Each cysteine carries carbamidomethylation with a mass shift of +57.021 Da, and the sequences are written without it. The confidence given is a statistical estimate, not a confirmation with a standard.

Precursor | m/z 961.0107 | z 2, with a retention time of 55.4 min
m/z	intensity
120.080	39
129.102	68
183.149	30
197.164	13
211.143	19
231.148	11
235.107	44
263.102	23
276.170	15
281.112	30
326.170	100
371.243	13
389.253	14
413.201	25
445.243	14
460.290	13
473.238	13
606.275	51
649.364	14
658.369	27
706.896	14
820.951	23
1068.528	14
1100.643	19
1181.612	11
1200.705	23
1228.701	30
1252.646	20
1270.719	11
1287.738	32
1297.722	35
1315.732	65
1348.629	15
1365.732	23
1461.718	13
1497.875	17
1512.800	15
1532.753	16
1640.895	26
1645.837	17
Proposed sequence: KFLALLREEGASPLDFD
Confidence: 99%
Mods: none
Explained intensity: 74%
Bond coverage: 9 of 16
Taxon: Homo sapiens
Precursor neutral mass: 1920.007 Da
Interpreted peaks: 326.17 internal PLD | 1315.73 b12 | 606.28 y5 | 120.08 Imm-F | 1297.72 b12-H2O | 1287.74 a12 | 183.15 internal PL-CO | 1228.70 b11 | 281.11 y2 | 658.37 b12²⁺ | 1640.90 b15 | 413.20 internal SPLD | 820.95 b15²⁺ | 263.10 y2-H2O | 1200.71 a11 | 211.14 internal PL | 1100.64 b9 | 1645.84 y15 | 1532.75 y14 | 276.17 b2 | 1348.63 y12 | 649.36 b12-H2O²⁺ | 389.25 b3 | 706.90 b13²⁺ | 473.24 internal PLDF | 460.29 b4 | 371.24 b3-H2O | 1461.72 y13

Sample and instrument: The material is from Homo sapiens. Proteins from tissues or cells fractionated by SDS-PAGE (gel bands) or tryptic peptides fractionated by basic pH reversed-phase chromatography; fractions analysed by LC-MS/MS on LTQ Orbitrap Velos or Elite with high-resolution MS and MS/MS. MS2 fragmentation method: HCD.